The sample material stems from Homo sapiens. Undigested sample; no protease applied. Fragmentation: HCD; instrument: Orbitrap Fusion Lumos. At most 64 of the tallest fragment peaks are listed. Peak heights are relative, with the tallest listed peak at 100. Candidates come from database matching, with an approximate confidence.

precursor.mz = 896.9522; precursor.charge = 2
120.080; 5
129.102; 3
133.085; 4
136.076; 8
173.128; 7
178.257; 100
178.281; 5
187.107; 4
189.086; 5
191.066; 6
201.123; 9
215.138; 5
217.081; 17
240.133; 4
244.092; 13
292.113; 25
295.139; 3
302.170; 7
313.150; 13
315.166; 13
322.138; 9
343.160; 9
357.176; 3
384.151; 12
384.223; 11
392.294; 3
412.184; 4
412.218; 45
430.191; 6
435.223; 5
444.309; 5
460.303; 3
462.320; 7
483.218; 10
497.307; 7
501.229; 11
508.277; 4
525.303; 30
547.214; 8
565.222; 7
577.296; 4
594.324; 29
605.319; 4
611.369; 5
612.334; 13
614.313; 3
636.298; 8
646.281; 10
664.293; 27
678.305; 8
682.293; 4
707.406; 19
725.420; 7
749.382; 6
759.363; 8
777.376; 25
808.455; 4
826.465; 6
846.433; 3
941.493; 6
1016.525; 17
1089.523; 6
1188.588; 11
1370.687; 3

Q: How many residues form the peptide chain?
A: It has 18 residues.

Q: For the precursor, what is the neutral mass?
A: Taking the proton mass 1.00728 off the m/z and then multiplying by 2 gives 1791.890 Da.

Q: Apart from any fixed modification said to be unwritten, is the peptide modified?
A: None to report.

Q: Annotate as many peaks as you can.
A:
191.066,y2 +DG
292.113,y3 +T
605.319,y6 +ISI
1016.525,y10
244.092,b3 +AGD
343.160,b4 +V
430.191,b5 +S
501.229,b6 +A
664.293,b7 +Y
777.376,b8 +I
1089.523,b11 +PTN
1188.588,b12 +V
412.184,b5-18
483.218,b6-18
646.281,b7-18
759.363,b8-18
1370.687,b14-18
315.166,a4
636.298,a7
749.382,a8
295.139,int. PTN-18
302.170,int. SIT
313.150,int. PTN
322.138,int. SAY
412.218,int. PTNV
435.223,int. SAYI
525.303,int. PTNVI
612.334,int. PTNVIS
136.076,imm Y

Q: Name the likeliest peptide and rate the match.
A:
1) AGDVSAYIPTNVISITDG | 99%